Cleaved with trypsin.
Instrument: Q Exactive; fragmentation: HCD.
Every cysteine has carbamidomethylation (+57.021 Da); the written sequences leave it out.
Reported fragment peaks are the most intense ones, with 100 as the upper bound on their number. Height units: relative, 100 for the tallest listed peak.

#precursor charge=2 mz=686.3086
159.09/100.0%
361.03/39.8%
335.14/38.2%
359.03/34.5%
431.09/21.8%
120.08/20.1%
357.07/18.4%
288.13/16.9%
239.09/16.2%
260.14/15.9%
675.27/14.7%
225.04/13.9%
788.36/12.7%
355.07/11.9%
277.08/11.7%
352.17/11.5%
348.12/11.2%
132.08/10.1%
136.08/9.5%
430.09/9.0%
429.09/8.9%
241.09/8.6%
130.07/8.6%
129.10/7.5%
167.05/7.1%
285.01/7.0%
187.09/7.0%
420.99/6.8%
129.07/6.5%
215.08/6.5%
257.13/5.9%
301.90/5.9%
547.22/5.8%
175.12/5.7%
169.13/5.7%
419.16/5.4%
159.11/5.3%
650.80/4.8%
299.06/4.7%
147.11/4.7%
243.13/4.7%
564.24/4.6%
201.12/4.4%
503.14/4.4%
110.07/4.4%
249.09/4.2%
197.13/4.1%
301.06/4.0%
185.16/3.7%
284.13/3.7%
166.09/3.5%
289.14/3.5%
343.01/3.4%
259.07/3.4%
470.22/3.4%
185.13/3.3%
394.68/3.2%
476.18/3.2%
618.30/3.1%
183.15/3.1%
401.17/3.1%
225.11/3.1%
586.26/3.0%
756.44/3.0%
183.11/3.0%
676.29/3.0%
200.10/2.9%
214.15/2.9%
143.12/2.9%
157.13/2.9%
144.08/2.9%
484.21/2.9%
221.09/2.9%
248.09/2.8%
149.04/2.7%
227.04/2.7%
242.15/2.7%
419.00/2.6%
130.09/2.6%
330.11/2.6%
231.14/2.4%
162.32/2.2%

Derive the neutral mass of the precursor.
Applying (m/z − 1.00728) × 2 yields 1370.603 Da.

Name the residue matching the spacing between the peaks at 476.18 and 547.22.
The gap comes to 71.04. The residue that fits is alanine (A), residue mass 71.04.

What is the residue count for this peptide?
12 residues.

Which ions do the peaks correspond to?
{"166.09": "y1 +F", "352.17": "y2 +W", "277.08": "b2 +M(ox)E", "348.12": "b3 +A", "419.16": "b4 +A", "476.18": "b5 +G", "547.22": "b6 +A", "675.27": "b7 +Q", "788.36": "b8 +L", "259.07": "b2-H2O", "284.13": "b3-CH4SO", "330.11": "b3-H2O", "249.09": "a2", "200.10": "int(AAG)", "257.13": "int(GAQ)", "120.08": "imm. F", "159.09": "imm. W"}

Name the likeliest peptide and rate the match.
M(ox)EAAGAQLMTWF, probability 0.99

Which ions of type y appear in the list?
y1 and y2.

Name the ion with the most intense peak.
The peak at m/z 159.09 is imm. W: the immonium ion of tryptophan.